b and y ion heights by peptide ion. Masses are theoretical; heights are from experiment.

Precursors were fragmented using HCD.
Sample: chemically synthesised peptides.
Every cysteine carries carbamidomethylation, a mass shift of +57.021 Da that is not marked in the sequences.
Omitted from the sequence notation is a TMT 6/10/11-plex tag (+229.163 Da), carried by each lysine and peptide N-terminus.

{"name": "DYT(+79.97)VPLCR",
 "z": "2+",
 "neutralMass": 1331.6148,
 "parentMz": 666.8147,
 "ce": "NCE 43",
 "data": [[175.119,81,"y1"],[335.150,11,"y2"],[345.197,100,"b1"],[448.234,3,"y3"],[508.260,18,"b2"],[545.286,48,"y4"],[644.355,18,"y5"]]}

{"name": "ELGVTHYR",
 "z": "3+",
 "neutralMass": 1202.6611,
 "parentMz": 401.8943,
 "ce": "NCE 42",
 "data": [[175.119,69,"y1"],[238.124,26,"y3(2+)"],[288.648,2,"y4(2+)"],[338.182,51,"y2"],[359.213,93,"b1"],[472.297,55,"b2"],[475.241,23,"y3"],[529.318,100,"b3"],[576.289,20,"y4"],[628.387,9,"b4"],[675.357,3,"y5"],[732.379,3,"y6"]]}

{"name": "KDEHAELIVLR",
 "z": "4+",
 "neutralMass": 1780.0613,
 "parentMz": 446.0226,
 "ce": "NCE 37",
 "data": [[175.119,27,"y1"],[288.203,13,"y2"],[294.218,1,"b1(2+)"],[323.524,34,"b4(3+)"],[347.203,9,"b5(3+)"],[351.731,56,"b2(2+)"],[387.271,42,"y3"],[390.217,17,"b6(3+)"],[416.252,100,"b3(2+)"],[427.912,3,"b7(3+)"],[484.782,78,"b4(2+)"],[500.355,41,"y4"],[520.300,27,"b5(2+)"],[584.822,45,"b6(2+)"],[613.440,34,"y5"],[641.364,10,"b7(2+)"],[702.455,4,"b2"],[742.482,19,"y6"],[813.519,10,"y7"],[831.498,3,"b3"]]}

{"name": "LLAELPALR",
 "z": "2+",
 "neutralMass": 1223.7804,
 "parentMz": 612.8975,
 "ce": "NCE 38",
 "data": [[175.119,92,"y1"],[288.203,5,"y2"],[343.254,79,"b1"],[359.240,2,"y3"],[456.293,16,"y4"],[527.375,26,"b3"],[569.377,62,"y5"],[656.418,100,"b4"],[698.420,15,"y6"],[769.502,92,"b5"],[866.555,4,"b6"],[882.541,59,"y8"],[937.592,27,"b7"],[1050.676,9,"b8"]]}

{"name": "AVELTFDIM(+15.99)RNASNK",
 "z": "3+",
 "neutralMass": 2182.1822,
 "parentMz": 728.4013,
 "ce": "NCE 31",
 "data": [[301.207,25,"b1"],[376.276,24,"y1"],[400.276,22,"b2"],[459.770,10,"y6(2+)"],[490.319,11,"y2"],[529.318,25,"b3"],[533.287,6,"y7(2+)"],[577.351,18,"y3"],[589.829,100,"y8(2+)"],[642.402,19,"b4"],[648.388,17,"y4"],[711.387,10,"b10(2+)"],[720.877,4,"y10(2+)"],[743.450,19,"b5"],[762.431,18,"y5"],[771.401,4,"y11(2+)"],[827.943,7,"y12(2+)"],[890.518,4,"b6"],[892.464,8,"y13(2+)"],[941.998,7,"y14(2+)"],[1005.545,66,"b7"],[1118.630,5,"b8"]]}

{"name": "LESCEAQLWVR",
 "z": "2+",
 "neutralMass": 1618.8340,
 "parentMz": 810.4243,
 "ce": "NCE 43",
 "data": [[175.119,100,"y1"],[274.187,18,"y2"],[343.254,53,"b1"],[460.267,15,"y3"],[472.297,46,"b2"],[559.329,24,"b3"],[573.351,11,"y4"],[701.409,5,"y5"],[719.360,24,"b4"],[772.446,25,"y6"],[848.402,57,"b5"],[901.489,5,"y7"],[919.439,37,"b6"],[1047.498,32,"b7"],[1061.520,4,"y8"],[1148.552,14,"y9"],[1160.582,5,"b8"],[1277.594,8,"y10"]]}

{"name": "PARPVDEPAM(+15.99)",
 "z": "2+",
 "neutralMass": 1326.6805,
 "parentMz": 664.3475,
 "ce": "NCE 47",
 "data": [[166.053,13,"y1"],[237.090,8,"y2"],[334.143,4,"y3"],[375.745,4,"b5(2+)"],[433.258,100,"b6(2+)"],[497.780,11,"b7(2+)"],[546.306,6,"b8(2+)"],[554.361,5,"b3"],[581.825,1,"b9(2+)"],[750.482,2,"b5"],[865.509,19,"b6"],[994.552,2,"b7"]]}

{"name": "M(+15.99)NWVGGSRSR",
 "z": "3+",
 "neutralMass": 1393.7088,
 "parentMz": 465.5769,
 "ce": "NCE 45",
 "data": [[175.119,100,"y1"],[209.630,16,"y3(2+)"],[253.146,6,"y4(2+)"],[262.151,55,"y2"],[281.656,13,"y5(2+)"],[310.167,29,"y6(2+)"],[359.701,23,"y7(2+)"],[377.206,35,"b1"],[418.252,6,"y3"],[452.741,23,"y8(2+)"],[491.249,52,"b2"],[505.284,6,"y4"],[509.762,32,"y9(2+)"],[562.306,45,"y5"],[619.327,97,"y6"],[718.395,39,"y7"],[904.475,6,"y8"]]}

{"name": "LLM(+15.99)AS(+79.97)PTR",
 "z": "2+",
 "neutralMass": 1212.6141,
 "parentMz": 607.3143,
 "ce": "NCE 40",
 "data": [[175.119,100,"y1"],[276.167,5,"y2"],[343.254,83,"b1"],[373.219,96,"y3"],[456.338,65,"b2"],[603.374,16,"b3"],[674.411,3,"b4"]]}

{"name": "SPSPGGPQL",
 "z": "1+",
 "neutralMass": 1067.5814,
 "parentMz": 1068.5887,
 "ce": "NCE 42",
 "data": [[132.102,2,"y1"],[260.160,8,"y2"],[317.202,100,"b1"],[357.213,41,"y3"],[414.235,11,"y4"],[501.287,48,"b3"],[568.309,38,"y6"],[598.340,2,"b4"],[655.361,19,"b5"],[712.383,10,"b6"],[752.394,2,"y8"],[937.494,1,"b8"]]}

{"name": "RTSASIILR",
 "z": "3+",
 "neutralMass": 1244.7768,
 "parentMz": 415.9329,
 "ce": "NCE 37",
 "data": [[175.119,100,"y1"],[193.639,10,"b1(2+)"],[287.679,3,"b3(2+)"],[288.203,25,"y2"],[366.714,33,"b5(2+)"],[386.271,3,"b1"],[401.287,47,"y3"],[423.256,28,"b6(2+)"],[479.798,15,"b7(2+)"],[514.371,20,"y4"],[536.340,5,"b8(2+)"],[574.351,8,"b3"],[601.403,32,"y5"],[645.388,4,"b4"],[672.440,11,"y6"],[732.420,22,"b5"],[759.472,9,"y7"],[845.504,20,"b6"],[860.520,11,"y8"]]}